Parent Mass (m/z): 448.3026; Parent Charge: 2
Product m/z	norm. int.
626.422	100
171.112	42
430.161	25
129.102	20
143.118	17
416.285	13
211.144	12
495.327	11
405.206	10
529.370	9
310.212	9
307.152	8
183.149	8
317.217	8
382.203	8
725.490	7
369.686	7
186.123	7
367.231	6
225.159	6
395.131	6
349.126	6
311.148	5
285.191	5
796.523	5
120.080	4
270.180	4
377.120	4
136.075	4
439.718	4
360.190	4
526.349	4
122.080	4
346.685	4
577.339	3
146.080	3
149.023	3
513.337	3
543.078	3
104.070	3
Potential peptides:
* VAVPLVGKL, probability 0.95
Elemental formula: C43H78N10O10
Calculated monoisotopic mass: 894.5902 Da
Matched intensity: 64%
Protein: Derlin-1 (DERL1, Q9BUN8)
Residues the ladder does not order: G7-L9
Fragment matches:
* 317.217 = y3 +GKL
* 416.285 = y4 +V
* 529.370 = y5 +L
* 626.422 = y6 +P
* 725.490 = y7 +V
* 796.523 = y8 +A
* 171.112 = b2 +VA
* 270.180 = b3 +V
* 367.231 = b4 +P
* 143.118 = a2
* 183.149 = int PL-CO
* 186.123 = int GK
* 211.144 = int PL
* 285.191 = int VGK
* 310.212 = int VPL
* 495.327 = int PLVGK

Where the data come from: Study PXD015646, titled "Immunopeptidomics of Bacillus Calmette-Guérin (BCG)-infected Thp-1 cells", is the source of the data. Conditions of this sample: organism: Homo sapiens infected with Mycobacterium bovis BCG; strain: THP-1; material: macrophage-like cells (PMA-differentiated); treatment: infection with BCG-GFP; extract: HLA class I-bound peptides (W6/32 immunoprecipitation); fraction: pooled even HPLC fractions. The samples were not digested with a protease. The instrument in this experiment was Orbitrap Fusion Lumos.